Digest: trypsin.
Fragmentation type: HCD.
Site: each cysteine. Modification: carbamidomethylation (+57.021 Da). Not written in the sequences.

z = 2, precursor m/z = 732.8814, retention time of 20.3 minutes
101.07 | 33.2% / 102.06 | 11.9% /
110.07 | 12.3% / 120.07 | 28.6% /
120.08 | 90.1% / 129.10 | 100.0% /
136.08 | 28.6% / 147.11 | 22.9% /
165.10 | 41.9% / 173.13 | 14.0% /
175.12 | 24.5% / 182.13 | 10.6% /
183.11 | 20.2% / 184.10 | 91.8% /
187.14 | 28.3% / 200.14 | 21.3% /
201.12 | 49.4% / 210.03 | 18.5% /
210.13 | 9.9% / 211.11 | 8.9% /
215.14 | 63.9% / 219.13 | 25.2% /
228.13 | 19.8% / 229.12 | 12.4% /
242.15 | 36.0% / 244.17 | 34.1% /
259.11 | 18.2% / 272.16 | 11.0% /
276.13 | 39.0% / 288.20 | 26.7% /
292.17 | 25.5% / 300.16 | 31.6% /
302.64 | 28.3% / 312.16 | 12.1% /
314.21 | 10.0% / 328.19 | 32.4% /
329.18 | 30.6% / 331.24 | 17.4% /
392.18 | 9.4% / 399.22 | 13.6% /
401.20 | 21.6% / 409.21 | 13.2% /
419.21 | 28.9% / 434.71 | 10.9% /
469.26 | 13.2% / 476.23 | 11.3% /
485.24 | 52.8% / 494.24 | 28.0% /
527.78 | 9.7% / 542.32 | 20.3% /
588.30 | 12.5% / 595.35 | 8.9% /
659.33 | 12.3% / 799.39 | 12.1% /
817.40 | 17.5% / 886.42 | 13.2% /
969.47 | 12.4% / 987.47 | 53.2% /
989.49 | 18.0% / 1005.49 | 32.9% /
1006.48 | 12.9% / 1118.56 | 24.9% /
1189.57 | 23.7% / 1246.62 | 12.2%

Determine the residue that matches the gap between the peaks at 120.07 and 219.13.
Peak-to-peak difference 99.06; matches valine (V), residue mass 99.07.

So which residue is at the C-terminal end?
Threonine, i.e. T.

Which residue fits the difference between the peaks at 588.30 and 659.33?
Observed 71.03, residue mass 71.04, matched to alanine (A).

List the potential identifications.
1. ISDKGSAGTSTIQVT (firm)

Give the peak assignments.
y1 120.07
y2 219.13
b2 201.12
b6 588.30
b7 659.33
b9 817.40
b9++ 409.21
b11 1005.49
b12 1118.56
b13 1246.62
y1-H2O 102.06
y3-H2O 329.18
b2-H2O 183.11
b9-H2O 799.39
b10-H2O 886.42
b11-H2O 987.47
b11-H2O++ 494.24
a2 173.13
immonium Q 101.07

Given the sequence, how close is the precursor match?
The calculated m/z equals 732.8807; accordingly, the error equals +1.0 ppm.

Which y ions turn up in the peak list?
y1 and y2.